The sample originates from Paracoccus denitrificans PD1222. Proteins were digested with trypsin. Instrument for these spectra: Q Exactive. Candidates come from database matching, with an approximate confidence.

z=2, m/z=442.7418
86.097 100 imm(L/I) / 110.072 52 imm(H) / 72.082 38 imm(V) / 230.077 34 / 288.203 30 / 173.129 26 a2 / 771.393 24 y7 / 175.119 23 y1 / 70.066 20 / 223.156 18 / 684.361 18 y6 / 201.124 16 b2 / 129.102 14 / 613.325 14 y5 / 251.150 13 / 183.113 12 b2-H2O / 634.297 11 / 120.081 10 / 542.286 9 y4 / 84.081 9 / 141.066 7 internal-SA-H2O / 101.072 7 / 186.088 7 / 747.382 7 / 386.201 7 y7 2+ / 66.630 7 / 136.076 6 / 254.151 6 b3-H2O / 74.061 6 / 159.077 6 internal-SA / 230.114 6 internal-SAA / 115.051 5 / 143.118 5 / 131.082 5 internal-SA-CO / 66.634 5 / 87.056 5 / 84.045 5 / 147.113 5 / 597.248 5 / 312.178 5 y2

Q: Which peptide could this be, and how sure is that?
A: ISAAVMHR
Assignment confidence: 99%
Also possible: none found

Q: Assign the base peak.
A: What appears at m/z 86.097 is imm(L/I), namely the immonium ion of leucine or isoleucine.

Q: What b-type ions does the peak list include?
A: b2.